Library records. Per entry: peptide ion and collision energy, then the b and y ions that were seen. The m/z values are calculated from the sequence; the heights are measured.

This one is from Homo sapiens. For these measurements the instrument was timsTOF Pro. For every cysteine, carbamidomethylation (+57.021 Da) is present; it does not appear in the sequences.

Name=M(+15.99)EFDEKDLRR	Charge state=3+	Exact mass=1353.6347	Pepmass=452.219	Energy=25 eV
Ion m/z,Int.,Ion
222.656,100,y3^2+
277.085,11,b2
280.169,30,y4^2+
344.217,18,y5^2+
408.738,36,y6^2+
424.154,25,b3
444.304,3,y3
466.251,23,y7^2+
539.786,47,y8^2+
559.331,25,y4
604.307,30,y9^2+
687.426,19,y5
931.496,13,y7
//

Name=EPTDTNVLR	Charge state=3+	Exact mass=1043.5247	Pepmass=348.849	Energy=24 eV
Ion m/z,Int.,Ion
227.103,72,b2
301.685,72,y5^2+
409.722,100,y7^2+
443.177,52,b4
602.362,64,y5
717.389,36,y6
818.437,50,y7
//

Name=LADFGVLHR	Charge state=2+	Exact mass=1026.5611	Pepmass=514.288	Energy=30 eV
Ion m/z,Int.,Ion
300.155,22,b3
312.178,11,y2
425.262,51,y3
504.245,9,b5
524.330,27,y4
581.352,100,y5
603.314,15,b6
728.420,80,y6
843.447,56,y7
853.457,11,b8
914.484,16,y8
//

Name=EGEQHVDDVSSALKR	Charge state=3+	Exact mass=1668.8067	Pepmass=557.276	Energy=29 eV
Ion m/z,Int.,Ion
287.687,76,y5^2+
303.214,35,y2
380.737,50,y7^2+
416.298,55,y3
455.681,59,b8^2+
487.335,56,y4
548.731,40,b10^2+
574.367,94,y5
581.231,30,b5
613.828,51,y11^2+
661.399,100,y6
680.300,20,b6
760.468,48,y7
770.889,39,y14^2+
875.495,8,y8
910.354,33,b8
990.521,34,y9
1009.422,31,b9
1096.454,37,b10
//

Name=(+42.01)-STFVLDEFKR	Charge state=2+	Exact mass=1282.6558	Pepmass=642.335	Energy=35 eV
Ion m/z,Int.,Ion
231.098,17,b2
303.214,17,y2
378.166,28,b3
450.282,37,y3
477.234,15,b4
579.325,54,y4
590.318,16,b5
694.352,58,y5
705.345,16,b6
807.436,100,y6
906.504,37,y7
1053.573,30,y8
1154.620,10,y9
//